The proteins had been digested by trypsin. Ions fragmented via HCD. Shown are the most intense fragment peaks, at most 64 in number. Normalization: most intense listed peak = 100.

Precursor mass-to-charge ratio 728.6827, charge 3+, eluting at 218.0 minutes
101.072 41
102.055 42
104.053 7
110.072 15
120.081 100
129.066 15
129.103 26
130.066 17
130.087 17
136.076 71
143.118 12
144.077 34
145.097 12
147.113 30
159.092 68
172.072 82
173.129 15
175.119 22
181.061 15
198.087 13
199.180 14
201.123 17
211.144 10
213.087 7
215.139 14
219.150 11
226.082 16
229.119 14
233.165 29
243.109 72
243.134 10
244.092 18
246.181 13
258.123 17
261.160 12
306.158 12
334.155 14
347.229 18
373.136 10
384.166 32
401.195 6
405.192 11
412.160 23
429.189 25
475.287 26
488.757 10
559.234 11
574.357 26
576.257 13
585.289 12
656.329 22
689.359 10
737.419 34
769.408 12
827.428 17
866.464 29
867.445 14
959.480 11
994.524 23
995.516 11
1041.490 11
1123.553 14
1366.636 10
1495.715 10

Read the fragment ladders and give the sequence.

Precursor m/z 728.6827, charge 3+, neutral mass 2183.026 Da.

For the y series, read from the C-terminus and start from water plus a proton (19.018):
y1 147.113: +128.095 = K
y2 246.181: +99.068 = V
y3 347.229: +101.048 = T
y4 475.287: +128.058 = Q
y5 574.357: +99.070 = V
y6 737.419: +163.062 = Y
y7 866.464: +129.045 = E
y8 994.524: +128.060 = Q
y9 1123.553: +129.029 = E
Subtract the last y ion from the whole peptide (MH+): 1060.48 = residues left unassigned

b series (read from the N-terminus; start 1.007, a proton):
b? 172.072: +171.065 = a gap that could be G + N
b? 243.109: +71.037 = A
b? 429.189: +186.080 = W
b? 576.257: +147.068 = F

The complement of y 1123.553 lies 485.23 from b 576.257: residues left unassigned

From these steps alone: <gap 171.065>AWF<gap 485.23>EQEYVQTVK.

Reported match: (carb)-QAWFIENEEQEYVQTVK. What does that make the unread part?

(carb)-Q weighs 171.064, for the gap of 171.065.
IENE weighs 485.212, for the gap of 485.23.
Whole peptide: calculated 2183.017 Da, measured 2183.026.

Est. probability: 99%
Marked peaks: 147.113: y1 +K; 246.181: y2 +V; 347.229: y3 +T; 475.287: y4 +Q; 574.357: y5 +V; 737.419: y6 +Y; 866.464: y7 +E; 994.524: y8 +Q; 1123.553: y9 +E; 172.072: b1 +(carb)-Q; 243.109: b2 +A; 429.189: b3 +W; 576.257: b4 +F; 129.103: y1-H2O; 130.087: y1-NH3; 488.757: y8-H2O 2+; 226.082: b2-NH3; 412.160: b3-NH3; 559.234: b4-NH3; 144.077: a1; 401.195: a3; 173.129: internal-TV-CO; 201.123: internal-TV; 215.139: internal-IE-CO; 233.165: internal-FI-CO; 243.134: internal-IE; 244.092: internal-EN; 258.123: internal-AW; 261.160: internal-FI; 306.158: internal-WF-CO; 334.155: internal-WF; 373.136: internal-ENE; 405.192: internal-AWF; 101.072: imm. Q; 102.055: imm. E; 120.081: imm. F; 136.076: imm. Y; 159.092: imm. W